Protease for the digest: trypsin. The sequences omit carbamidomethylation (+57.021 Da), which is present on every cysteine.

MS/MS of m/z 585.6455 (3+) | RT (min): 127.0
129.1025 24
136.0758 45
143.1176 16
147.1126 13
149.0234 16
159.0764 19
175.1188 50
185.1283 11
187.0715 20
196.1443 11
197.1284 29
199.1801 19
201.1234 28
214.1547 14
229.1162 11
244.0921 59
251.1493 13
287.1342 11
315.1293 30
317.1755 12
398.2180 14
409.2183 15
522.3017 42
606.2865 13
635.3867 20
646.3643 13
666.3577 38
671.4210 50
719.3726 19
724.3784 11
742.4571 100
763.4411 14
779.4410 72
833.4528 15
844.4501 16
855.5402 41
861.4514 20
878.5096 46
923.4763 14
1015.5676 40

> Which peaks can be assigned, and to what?
- y1, 175.1188
- y3, 409.2183
- y4, 522.3017
- y5, 635.3867
- y6, 763.4411
- y7, 923.4763
- b5, 606.2865
- b6, 719.3726
- imm(Y), 136.0758

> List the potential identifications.
FTNKDIICQIIYAR
Conf.: 0.99

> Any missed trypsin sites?
Uncut after K4; total 1.

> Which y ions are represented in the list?
y1, y3, y4, y5, y6 and y7.

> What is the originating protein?
Large ribosomal subunit protein uL18 (A0A5K4FC15), residues 55 to 68.